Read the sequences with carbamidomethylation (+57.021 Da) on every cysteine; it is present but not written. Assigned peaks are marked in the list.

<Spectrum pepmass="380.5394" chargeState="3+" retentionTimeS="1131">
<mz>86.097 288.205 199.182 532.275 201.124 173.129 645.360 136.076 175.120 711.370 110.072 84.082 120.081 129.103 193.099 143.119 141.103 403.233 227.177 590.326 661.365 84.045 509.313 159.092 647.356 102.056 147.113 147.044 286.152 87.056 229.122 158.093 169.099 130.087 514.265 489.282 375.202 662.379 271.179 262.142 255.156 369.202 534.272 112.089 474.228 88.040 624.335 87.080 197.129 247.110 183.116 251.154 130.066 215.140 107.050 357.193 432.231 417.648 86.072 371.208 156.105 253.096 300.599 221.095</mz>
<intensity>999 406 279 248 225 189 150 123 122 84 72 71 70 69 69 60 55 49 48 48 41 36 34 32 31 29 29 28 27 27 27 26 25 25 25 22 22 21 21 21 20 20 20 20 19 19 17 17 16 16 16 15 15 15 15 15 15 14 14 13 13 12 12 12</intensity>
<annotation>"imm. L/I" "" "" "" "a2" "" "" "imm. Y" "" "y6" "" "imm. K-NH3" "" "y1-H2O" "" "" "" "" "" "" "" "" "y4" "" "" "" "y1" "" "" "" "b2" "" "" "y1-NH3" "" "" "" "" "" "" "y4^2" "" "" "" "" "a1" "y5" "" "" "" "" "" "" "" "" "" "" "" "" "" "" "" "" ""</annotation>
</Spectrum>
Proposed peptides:
1. DISLSDYK(me)GK: 30%
Measured neutral mass: 1138.596 Da

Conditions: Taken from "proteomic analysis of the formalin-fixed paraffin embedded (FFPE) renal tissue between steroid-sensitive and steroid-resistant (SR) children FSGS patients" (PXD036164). Species: Homo sapiens. Sample conditions: material: kidney biopsy, formalin-fixed paraffin-embedded; clinical group: focal segmental glomerulosclerosis (children). Protein cleavage by trypsin. Note that the data were acquired on Q Exactive HF with HCD fragmentation.